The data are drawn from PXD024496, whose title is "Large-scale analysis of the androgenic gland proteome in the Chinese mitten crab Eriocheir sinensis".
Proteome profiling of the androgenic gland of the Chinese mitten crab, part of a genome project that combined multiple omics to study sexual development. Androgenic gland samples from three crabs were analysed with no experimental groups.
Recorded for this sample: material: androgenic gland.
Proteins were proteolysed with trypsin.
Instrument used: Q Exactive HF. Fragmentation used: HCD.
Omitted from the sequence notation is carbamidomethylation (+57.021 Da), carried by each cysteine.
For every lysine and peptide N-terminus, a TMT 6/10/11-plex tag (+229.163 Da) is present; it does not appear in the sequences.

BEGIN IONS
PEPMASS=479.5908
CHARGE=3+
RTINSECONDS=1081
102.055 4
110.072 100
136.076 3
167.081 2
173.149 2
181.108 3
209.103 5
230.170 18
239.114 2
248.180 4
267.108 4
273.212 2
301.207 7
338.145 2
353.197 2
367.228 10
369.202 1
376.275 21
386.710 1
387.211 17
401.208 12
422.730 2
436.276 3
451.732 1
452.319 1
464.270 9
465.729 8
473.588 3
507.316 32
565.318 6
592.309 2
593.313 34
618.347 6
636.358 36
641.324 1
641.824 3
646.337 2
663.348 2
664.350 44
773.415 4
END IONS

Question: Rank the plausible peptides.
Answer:
#1 AYEAHEMK: 0.99

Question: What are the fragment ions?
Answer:
376.28  y(1)
507.32  y(2)
636.36  y(3)
773.42  y(4)
387.21  y(4)++
422.73  y(5)++
301.21  b(1)
464.27  b(2)
593.31  b(3)
664.35  b(4)
401.21  b(5)++
465.73  b(6)++
618.35  y(3)-H2O
646.34  b(4)-H2O
273.21  a(1)
436.28  a(2)
565.32  a(3)
473.59  prec-H2O+++
181.11  internal AH-CO
209.10  internal AH
239.11  internal HE-CO
267.11  internal HE
338.15  internal EAH
102.06  Imm-E
110.07  Imm-H
136.08  Imm-Y
230.17  tag ion